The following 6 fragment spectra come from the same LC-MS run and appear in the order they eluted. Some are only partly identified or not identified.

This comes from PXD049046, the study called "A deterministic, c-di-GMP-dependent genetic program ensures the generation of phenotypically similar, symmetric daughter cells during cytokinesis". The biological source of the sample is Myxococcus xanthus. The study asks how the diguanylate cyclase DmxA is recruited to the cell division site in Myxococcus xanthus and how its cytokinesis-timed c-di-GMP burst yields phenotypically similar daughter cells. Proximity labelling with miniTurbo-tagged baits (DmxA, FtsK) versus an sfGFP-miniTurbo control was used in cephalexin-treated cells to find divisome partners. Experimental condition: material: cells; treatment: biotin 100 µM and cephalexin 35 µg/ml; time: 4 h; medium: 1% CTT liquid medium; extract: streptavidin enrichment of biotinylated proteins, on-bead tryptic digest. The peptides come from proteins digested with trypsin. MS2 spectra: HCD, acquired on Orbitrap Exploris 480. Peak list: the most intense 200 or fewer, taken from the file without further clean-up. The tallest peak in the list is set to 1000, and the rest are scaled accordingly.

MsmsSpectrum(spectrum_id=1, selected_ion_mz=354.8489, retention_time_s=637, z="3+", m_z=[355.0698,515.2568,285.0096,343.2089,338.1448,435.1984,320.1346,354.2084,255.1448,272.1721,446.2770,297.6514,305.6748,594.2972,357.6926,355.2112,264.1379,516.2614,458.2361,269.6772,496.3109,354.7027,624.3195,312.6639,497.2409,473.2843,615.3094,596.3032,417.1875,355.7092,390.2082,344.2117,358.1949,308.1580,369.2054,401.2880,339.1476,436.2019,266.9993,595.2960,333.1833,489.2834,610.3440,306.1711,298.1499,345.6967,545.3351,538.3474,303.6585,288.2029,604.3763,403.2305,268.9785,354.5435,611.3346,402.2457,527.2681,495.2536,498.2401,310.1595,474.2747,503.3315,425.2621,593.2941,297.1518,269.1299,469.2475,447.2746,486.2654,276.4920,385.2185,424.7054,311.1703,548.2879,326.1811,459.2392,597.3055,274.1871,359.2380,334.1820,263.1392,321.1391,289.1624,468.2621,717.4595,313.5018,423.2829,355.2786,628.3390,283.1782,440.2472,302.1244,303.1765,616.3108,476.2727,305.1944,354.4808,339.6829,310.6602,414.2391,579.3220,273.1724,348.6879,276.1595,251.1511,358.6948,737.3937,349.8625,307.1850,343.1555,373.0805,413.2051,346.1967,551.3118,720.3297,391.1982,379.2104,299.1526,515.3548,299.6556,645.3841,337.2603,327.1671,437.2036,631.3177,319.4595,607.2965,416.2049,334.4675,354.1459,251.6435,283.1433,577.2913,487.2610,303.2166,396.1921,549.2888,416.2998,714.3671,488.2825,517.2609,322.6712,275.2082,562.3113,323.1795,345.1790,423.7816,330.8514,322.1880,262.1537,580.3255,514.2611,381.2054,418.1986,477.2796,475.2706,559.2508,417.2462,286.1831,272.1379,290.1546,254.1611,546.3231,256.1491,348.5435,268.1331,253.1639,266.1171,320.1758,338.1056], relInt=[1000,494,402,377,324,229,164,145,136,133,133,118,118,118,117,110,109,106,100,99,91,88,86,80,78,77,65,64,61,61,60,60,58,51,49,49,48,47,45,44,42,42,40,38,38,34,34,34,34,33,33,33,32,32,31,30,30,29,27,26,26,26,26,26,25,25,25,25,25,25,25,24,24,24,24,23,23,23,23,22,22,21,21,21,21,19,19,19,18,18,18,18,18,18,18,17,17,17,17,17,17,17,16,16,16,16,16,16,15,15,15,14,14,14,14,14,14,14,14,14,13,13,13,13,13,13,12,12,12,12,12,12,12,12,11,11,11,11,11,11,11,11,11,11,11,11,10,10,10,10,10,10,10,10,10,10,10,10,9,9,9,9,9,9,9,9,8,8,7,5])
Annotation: 515.2568: y5, 343.2089: y3, 338.1448: b3, 435.1984: b4, 320.1346: b3-H2O, 255.1448: y2-NH3, 272.1721: y2, 516.2614: y5 isotope, 458.2361: y4, 497.2409: y5-H2O, 417.1875: b4-H2O, 344.2117: y3 isotope, 339.1476: b3 isotope, 436.2019: b4 isotope, 498.2401: y5-H2O isotope, 548.2879: b5, 326.1811: y3-NH3, 459.2392: y4 isotope, 321.1391: b3-H2O isotope, 628.3390: y6, 273.1724: y2 isotope, 720.3297: b7, 437.2036: b4 2nd isotope, 396.1921: b8^2+, 549.2888: b5 isotope, 517.2609: y5 2nd isotope, 254.1611: y2-H2O, 256.1491: y2-NH3 isotope
ID: HAEPLGDAPR (near certain, 99%)
Modified residues: none; Molecular formula: C45H71N15O15; Precursor error: -0.5 ppm; Explained intensity: 32%; Protein match: DUF6484 domain-containing protein (MXAN_2094, Q1DAK1); Protein positions: 9-18; Specificity: one end was not made by the enzyme

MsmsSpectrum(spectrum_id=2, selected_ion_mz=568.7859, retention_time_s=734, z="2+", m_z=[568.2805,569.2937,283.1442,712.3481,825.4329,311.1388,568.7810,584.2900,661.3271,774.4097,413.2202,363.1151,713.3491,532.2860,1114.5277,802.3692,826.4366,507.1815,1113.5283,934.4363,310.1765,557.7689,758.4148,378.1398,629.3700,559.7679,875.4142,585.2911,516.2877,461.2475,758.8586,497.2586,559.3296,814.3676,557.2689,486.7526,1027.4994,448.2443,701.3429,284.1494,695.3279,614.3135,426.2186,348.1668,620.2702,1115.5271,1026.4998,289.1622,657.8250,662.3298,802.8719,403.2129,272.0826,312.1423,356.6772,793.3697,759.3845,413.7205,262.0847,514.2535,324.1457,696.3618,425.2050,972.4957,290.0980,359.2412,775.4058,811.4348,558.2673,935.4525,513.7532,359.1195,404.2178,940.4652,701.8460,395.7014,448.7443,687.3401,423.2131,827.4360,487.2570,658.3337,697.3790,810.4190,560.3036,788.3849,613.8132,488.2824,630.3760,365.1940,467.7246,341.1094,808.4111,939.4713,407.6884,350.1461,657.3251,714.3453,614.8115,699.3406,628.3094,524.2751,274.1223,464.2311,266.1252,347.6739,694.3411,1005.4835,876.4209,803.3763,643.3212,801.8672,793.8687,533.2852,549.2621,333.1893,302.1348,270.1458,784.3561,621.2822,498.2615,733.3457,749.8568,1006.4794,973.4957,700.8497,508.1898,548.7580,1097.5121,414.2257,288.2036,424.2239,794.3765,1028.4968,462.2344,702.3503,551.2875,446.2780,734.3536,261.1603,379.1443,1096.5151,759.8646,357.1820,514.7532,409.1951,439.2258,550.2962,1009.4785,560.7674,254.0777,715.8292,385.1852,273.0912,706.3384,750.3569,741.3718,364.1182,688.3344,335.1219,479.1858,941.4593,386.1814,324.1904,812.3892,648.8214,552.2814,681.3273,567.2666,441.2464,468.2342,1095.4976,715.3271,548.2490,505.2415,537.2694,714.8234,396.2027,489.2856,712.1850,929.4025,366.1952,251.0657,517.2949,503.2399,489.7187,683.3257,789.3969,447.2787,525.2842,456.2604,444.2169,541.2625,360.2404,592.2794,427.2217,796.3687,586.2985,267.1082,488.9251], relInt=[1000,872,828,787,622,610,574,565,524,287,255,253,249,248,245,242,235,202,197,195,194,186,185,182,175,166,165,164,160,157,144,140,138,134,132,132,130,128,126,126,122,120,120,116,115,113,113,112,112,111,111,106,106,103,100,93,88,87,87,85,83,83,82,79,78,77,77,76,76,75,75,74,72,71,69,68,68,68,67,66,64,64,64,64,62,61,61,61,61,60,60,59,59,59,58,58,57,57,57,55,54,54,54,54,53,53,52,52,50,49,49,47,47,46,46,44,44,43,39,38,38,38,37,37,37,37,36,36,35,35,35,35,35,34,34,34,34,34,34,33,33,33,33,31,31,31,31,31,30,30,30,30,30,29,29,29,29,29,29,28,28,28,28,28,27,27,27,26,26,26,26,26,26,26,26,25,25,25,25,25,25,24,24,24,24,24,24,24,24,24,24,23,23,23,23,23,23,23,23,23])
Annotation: 283.1442: a2, 712.3481: y6, 825.4329: y7, 311.1388: b2, 584.2900: y5, 413.2202: y7^2+, 713.3491: y6 isotope, 826.4366: y7 isotope, 559.7679: parent-NH3^2+, 585.2911: y5 isotope, 497.2586: y4, 486.7526: y8^2+, 284.1494: a2 isotope, 695.3279: y6-NH3, 426.2186: y3, 348.1668: y6-NH3^2+, 289.1622: y2, 312.1423: b2 isotope, 356.6772: y6^2+, 413.7205: y7^2+ isotope, 972.4957: y8, 827.4360: y7 2nd isotope, 487.2570: y8^2+ isotope, 808.4111: y7-NH3, 347.6739: y6-H2O^2+, 694.3411: y6-H2O, 498.2615: y4 isotope, 973.4957: y8 isotope, 414.2257: y7^2+ 2nd isotope, 424.2239: b3, 357.1820: y6^2+ isotope, 409.1951: y3-NH3, 552.2814: b4, 427.2217: y3 isotope, 586.2985: y5 2nd isotope
ID: YFIQSAHNR with an M+1 precursor (near certain, 99%)
Modified residues: none; Molecular formula: C51H74N16O14; Explained intensity: 31%; Protein match: Cell shape-determining protein MreB (mreB, A0A7Y4M679); Protein positions: 92-100

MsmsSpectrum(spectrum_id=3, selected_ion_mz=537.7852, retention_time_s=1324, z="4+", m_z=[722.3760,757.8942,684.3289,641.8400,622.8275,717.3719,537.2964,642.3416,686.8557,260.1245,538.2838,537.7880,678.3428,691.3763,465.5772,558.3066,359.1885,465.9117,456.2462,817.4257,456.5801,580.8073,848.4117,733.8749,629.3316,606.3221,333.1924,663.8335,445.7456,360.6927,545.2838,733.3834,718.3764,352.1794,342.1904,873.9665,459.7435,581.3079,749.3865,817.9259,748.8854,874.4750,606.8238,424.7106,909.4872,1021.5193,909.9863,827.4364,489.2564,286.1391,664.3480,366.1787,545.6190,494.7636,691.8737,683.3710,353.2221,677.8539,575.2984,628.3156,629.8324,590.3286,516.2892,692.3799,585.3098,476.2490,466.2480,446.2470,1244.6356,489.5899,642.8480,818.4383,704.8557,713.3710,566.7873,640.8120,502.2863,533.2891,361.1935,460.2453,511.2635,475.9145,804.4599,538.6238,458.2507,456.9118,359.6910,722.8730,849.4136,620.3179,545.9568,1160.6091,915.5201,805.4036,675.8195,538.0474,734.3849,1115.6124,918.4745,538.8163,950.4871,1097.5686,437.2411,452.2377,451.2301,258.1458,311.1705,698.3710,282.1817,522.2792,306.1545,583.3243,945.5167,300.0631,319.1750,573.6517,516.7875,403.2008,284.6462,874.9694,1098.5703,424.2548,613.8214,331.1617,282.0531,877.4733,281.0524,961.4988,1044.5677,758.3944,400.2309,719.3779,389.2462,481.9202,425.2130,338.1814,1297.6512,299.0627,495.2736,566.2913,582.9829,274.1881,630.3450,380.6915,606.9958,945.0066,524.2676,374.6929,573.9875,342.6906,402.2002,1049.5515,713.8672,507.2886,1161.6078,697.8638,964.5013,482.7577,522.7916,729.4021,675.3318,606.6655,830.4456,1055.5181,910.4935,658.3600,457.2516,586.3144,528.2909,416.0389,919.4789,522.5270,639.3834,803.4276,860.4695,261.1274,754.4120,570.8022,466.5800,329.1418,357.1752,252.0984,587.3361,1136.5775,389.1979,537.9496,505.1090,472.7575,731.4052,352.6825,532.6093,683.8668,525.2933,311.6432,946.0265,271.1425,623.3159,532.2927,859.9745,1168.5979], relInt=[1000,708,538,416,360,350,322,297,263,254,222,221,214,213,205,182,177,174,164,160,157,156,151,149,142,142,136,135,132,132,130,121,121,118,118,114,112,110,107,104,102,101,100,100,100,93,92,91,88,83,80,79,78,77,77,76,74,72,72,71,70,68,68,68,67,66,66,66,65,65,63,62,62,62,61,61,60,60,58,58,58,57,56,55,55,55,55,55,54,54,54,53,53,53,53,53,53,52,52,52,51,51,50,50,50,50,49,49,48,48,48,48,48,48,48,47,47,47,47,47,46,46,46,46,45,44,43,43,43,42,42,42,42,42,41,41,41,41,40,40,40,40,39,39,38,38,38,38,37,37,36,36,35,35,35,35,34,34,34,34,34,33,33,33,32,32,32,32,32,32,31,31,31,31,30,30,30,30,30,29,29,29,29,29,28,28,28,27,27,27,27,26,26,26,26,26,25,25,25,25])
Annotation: 260.1245: y3, 537.7880: parent^4+, 465.5772: b12^3+, 465.9117: b12^3+ isotope, 817.4257: b15^2+, 580.8073: b10^2+, 629.3316: b11^2+, 545.2838: b15^3+, 733.3834: b13^2+, 873.9665: b16^2+, 459.7435: b8^2+, 581.3079: b10^2+ isotope, 817.9259: b15^2+ isotope, 874.4750: b16^2+ isotope, 909.4872: b17^2+, 909.9863: b17^2+ isotope, 489.2564: b13^3+, 366.1787: b6-NH3^2+, 545.6190: b15^3+ isotope, 494.7636: y11^2+, 683.3710: y8, 629.8324: b11^2+ isotope, 516.2892: b9^2+, 585.3098: b5, 466.2480: b12^3+ 2nd isotope, 489.5899: b13^3+ isotope, 460.2453: b8^2+ isotope, 545.9568: b15^3+ 2nd isotope, 1160.6091: b10, 918.4745: b8, 451.2301: b8-NH3^2+, 698.3710: b12^2+ isotope, 282.1817: internal PAI, 306.1545: internal PHA, 945.5167: b18^2+ isotope, 516.7875: b9^2+ isotope, 403.2008: b7^2+, 284.6462: b5-NH3^2+, 874.9694: b16^2+ 2nd isotope, 424.2548: internal PAIAA, 331.1617: y4, 400.2309: b3, 582.9829: b16^3+, 630.3450: b18^3+, 606.9958: b17^3+ isotope, 945.0066: b18^2+, 374.6929: b6^2+, 402.2002: y5, 507.2886: internal PAIAAT(-18.01), 1161.6078: b10 isotope, 697.8638: b12^2+, 606.6655: b17^3+, 910.4935: b17^2+ 2nd isotope, 586.3144: b5 isotope, 919.4789: b8 isotope, 261.1274: y3 isotope, 754.4120: y9, 466.5800: b12^3+ 3rd isotope, 946.0265: b18^2+ 2nd isotope
ID: RKDGQYGLIEPHAPAIAAT(-18.01)GT (toss-up, 50%); else RKDGQYGLIEPHAPAIAATGT(-18.01) (toss-up, 40%)
These differ only in where the modification sits.

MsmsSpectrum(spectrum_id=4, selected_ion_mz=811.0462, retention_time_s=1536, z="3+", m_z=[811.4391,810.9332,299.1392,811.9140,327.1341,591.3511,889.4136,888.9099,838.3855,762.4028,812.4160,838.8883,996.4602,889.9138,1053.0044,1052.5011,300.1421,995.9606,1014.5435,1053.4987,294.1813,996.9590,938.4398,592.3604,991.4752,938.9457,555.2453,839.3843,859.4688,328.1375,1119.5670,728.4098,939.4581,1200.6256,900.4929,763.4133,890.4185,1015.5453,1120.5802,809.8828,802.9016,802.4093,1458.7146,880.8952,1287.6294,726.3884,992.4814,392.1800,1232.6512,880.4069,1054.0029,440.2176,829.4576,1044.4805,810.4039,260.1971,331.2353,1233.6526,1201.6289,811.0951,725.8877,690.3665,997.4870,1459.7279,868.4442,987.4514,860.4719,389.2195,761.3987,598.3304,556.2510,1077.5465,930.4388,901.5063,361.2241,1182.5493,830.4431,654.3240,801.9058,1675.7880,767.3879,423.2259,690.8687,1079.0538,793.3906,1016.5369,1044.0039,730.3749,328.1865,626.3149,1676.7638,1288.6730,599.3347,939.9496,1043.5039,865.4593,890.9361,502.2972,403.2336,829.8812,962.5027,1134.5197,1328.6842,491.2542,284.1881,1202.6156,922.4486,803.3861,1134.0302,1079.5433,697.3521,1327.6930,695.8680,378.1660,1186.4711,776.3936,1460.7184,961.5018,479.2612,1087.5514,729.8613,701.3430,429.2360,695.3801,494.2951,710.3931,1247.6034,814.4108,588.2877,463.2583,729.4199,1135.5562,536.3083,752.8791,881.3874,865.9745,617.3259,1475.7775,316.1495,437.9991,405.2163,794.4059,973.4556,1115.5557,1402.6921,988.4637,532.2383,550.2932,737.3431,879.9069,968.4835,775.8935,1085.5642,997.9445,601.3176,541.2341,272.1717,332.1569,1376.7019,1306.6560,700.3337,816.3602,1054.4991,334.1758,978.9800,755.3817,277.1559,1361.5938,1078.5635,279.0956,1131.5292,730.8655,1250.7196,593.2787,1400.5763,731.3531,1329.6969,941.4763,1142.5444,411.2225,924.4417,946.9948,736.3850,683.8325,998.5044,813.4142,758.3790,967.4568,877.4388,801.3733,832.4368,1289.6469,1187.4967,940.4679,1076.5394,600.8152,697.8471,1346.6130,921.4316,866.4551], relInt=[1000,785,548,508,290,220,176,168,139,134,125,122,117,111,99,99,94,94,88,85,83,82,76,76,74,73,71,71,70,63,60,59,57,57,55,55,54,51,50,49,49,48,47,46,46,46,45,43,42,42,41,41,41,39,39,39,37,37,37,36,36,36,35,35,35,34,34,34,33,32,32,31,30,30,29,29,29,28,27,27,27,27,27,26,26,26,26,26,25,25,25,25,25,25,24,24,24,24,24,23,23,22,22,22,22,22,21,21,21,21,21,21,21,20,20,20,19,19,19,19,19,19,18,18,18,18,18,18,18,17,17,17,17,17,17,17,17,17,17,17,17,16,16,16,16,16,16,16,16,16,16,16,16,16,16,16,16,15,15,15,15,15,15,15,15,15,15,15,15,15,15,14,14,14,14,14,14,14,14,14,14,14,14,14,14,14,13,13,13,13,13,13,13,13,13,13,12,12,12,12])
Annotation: 299.1392: a2, 327.1341: b2, 591.3511: y5, 889.4136: y16^2+ isotope, 888.9099: y16^2+, 838.3855: y15^2+, 838.8883: y15^2+ isotope, 996.4602: y18^2+ isotope, 889.9138: y16^2+ 2nd isotope, 1053.0044: y19^2+ isotope, 1052.5011: y19^2+, 300.1421: a2 isotope, 995.9606: y18^2+, 1014.5435: y9, 1053.4987: y19^2+ 2nd isotope, 996.9590: y18^2+ 2nd isotope, 938.4398: y17^2+, 938.9457: y17^2+ isotope, 555.2453: b4, 839.3843: y15^2+ 2nd isotope, 328.1375: b2 isotope, 728.4098: y6, 1200.6256: y10, 900.4929: y8, 890.4185: y16^2+ 3rd isotope, 1015.5453: y9 isotope, 1458.7146: y13, 392.1800: internal YLD, 880.4069: y16-NH3^2+, 1054.0029: y19^2+ 3rd isotope, 440.2176: b3, 829.4576: y7, 260.1971: y2, 331.2353: y3, 1201.6289: y10 isotope, 1459.7279: y13 isotope, 987.4514: y18-NH3^2+, 556.2510: b4 isotope, 1044.0039: y19-H2O^2+ isotope, 328.1865: internal LDV, 1043.5039: y19-H2O^2+, 829.8812: y15-NH3^2+, 491.2542: internal YLDV, 1134.0302: y20^2+, 729.8613: y13^2+, 701.3430: y12^2+, 429.2360: internal LDVT, 494.2951: y4, 729.4199: y6 isotope, 316.1495: internal DVT, 737.3431: b6-H2O, 879.9069: y16-H2O^2+, 601.3176: y10^2+ isotope, 277.1559: internal YL, 600.8152: y10^2+
ID: YYLDVTGC(+57.02)GNSWNATHPYALK with an M+1 precursor (near certain, 99%)
Modified residues: carbamidomethylation on C8; Molecular formula: C110H156N28O33S; Explained intensity: 40%; Protein match: Glycogen debranching protein GlgX (glgX, A0A7Y4MSJ6); Protein positions: 312-332

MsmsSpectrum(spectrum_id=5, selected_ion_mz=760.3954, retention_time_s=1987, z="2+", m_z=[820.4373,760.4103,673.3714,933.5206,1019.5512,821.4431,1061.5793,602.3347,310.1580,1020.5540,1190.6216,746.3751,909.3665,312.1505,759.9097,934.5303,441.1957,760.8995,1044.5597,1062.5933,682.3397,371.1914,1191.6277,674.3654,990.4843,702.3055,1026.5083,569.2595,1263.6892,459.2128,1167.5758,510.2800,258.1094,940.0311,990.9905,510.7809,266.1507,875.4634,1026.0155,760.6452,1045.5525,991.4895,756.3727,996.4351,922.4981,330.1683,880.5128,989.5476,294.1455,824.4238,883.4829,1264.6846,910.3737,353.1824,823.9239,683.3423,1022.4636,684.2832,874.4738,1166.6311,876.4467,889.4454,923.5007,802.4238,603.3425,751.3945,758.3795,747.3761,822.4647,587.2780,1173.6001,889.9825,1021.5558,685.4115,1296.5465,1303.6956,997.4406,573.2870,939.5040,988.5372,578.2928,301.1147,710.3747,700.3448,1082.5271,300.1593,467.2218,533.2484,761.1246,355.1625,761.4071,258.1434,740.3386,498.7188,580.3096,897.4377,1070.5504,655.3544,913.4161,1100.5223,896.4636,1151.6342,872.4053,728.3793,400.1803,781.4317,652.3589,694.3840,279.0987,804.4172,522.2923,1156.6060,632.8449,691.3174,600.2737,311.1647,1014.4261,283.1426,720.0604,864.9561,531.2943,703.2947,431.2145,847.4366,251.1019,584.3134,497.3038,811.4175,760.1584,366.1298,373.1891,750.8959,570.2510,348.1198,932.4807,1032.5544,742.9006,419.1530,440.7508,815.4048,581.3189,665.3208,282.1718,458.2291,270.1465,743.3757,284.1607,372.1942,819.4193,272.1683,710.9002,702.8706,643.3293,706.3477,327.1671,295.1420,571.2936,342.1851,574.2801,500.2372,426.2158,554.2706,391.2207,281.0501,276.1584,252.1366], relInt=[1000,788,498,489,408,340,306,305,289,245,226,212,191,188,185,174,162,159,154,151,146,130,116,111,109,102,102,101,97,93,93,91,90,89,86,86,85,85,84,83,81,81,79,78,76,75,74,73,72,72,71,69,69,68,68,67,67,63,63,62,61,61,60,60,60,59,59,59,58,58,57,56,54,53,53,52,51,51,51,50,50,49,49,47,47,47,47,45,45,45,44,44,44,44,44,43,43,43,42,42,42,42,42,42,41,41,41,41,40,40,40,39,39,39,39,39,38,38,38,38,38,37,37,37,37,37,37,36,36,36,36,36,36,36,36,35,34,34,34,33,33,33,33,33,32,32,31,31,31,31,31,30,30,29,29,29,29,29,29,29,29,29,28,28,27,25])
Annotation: 820.4373: y5, 673.3714: y4, 933.5206: y6, 821.4431: y5 isotope, 1061.5793: y7, 602.3347: y3, 1190.6216: y8, 312.1505: b3-H2O, 934.5303: y6 isotope, 441.1957: b4-H2O, 1044.5597: y7-NH3, 682.3397: b6-H2O, 371.1914: internal LEQ, 1191.6277: y8 isotope, 569.2595: b5-H2O, 459.2128: b4, 258.1094: internal EQ, 330.1683: b3, 353.1824: internal LEQ-H2O, 683.3423: b6-H2O isotope, 802.4238: y5-H2O, 603.3425: y3 isotope, 751.3945: parent-H2O^2+, 1173.6001: y8-NH3, 1303.6956: y9, 573.2870: internal FAK(+226.08), 700.3448: b6, 655.3544: y4-H2O, 652.3589: y9^2+, 522.2923: y7-H2O^2+, 531.2943: y7^2+, 431.2145: a4, 372.1942: internal LEQ isotope, 426.2158: internal AK(+226.08)
ID: ESLEQLFAK(+226.08)TK (very likely, 85%)
Modified residues: biotinylation on K9; Molecular formula: C68H110N16O21S; Precursor error: +0.7 ppm; Explained intensity: 38%; Protein match: Translation initiation factor IF-2 (infB, Q1DAM6); Protein positions: 853-863

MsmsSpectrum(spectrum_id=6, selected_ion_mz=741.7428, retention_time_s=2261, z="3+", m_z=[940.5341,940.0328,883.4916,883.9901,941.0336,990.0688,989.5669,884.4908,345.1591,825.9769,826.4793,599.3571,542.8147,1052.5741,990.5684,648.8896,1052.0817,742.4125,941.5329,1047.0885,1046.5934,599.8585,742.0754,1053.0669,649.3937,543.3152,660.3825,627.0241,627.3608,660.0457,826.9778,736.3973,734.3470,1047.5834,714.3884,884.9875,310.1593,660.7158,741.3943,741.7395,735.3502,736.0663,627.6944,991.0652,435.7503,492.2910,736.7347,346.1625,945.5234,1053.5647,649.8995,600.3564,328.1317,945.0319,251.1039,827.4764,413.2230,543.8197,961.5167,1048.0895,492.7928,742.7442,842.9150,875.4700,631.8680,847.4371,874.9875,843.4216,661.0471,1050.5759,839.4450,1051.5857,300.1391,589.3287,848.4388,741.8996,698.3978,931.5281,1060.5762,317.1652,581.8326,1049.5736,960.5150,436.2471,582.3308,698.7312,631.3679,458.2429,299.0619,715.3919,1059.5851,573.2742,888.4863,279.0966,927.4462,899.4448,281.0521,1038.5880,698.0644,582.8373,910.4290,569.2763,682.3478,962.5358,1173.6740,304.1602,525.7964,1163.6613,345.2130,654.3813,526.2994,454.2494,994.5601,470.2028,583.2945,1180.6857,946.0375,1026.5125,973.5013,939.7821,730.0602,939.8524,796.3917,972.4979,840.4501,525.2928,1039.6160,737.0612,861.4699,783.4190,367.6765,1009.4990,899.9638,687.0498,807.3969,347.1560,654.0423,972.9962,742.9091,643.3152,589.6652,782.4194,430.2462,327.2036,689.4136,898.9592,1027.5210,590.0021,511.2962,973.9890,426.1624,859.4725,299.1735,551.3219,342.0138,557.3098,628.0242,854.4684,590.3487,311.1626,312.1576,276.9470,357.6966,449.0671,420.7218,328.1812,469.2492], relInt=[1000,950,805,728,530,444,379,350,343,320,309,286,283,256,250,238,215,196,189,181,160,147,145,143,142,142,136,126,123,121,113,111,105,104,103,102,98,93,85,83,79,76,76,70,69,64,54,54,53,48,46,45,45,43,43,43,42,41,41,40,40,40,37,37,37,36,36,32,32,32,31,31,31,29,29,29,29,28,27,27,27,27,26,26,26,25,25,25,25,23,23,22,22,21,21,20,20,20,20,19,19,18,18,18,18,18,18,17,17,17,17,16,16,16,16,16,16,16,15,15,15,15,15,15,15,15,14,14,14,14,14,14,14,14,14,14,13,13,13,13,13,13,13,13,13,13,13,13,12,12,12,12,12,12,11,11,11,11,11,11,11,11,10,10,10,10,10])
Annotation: 940.5341: y15^2+ isotope, 940.0328: y15^2+, 883.4916: y14^2+, 883.9901: y14^2+ isotope, 941.0336: y15^2+ 2nd isotope, 990.0688: y16^2+ isotope, 989.5669: y16^2+, 884.4908: y14^2+ 2nd isotope, 345.1591: b3, 825.9769: y13^2+, 826.4793: y13^2+ isotope, 599.3571: y11^2+, 542.8147: y10^2+, 990.5684: y16^2+ 2nd isotope, 648.8896: y12^2+, 742.4125: parent^3+ 2nd isotope, 941.5329: y15^2+ 3rd isotope, 1047.0885: y17^2+ isotope, 1046.5934: y17^2+, 599.8585: y11^2+ isotope, 742.0754: parent^3+ isotope, 649.3937: y12^2+ isotope, 543.3152: y10^2+ isotope, 660.3825: y16^3+ isotope, 627.0241: y15^3+, 627.3608: y15^3+ isotope, 660.0457: y16^3+, 826.9778: y13^2+ 2nd isotope, 736.3973: parent-NH3^3+ isotope, 1047.5834: y17^2+ 2nd isotope, 714.3884: y7, 884.9875: y14^2+ 3rd isotope, 660.7158: y16^3+ 2nd isotope, 741.7395: parent^3+, 736.0663: parent-NH3^3+, 627.6944: y15^3+ 2nd isotope, 991.0652: y16^2+ 3rd isotope, 435.7503: y8^2+, 492.2910: y9^2+, 736.7347: parent-NH3^3+ 2nd isotope, 346.1625: b3 isotope, 649.8995: y12^2+ 2nd isotope, 600.3564: y11^2+ 2nd isotope, 328.1317: b3-NH3, 827.4764: y13^2+ 3rd isotope, 543.8197: y10^2+ 2nd isotope, 1048.0895: y17^2+ 3rd isotope, 492.7928: y9^2+ isotope, 742.7442: parent^3+ 3rd isotope, 661.0471: y16^3+ 3rd isotope, 698.3978: y17^3+ isotope, 931.5281: y15-NH3^2+, 317.1652: a3, 698.7312: y17^3+ 2nd isotope, 458.2429: b4, 715.3919: y7 isotope, 573.2742: b5, 927.4462: b6, 899.4448: a6, 698.0644: y17^3+, 569.2763: internal DK(+226.08)V, 454.2494: internal K(+226.08)V, 583.2945: internal LDK(+226.08), 1180.6857: y11-NH3, 1026.5125: b7, 430.2462: a4, 327.2036: internal NVL, 1027.5210: b7 isotope, 628.0242: y15^3+ 3rd isotope, 590.3487: y11-H2O^2+, 357.6966: y7^2+
ID: MNVLDK(+226.08)VLTLRPGNTVAR (very likely, 90%)
Modified residues: biotinylation on K6; Molecular formula: C96H167N29O27S2; Precursor error: +1.7 ppm; Explained intensity: 80%; Protein match: Uncharacterized protein (BHS09_16550, A0AAE6KSP8); Protein positions: 1-18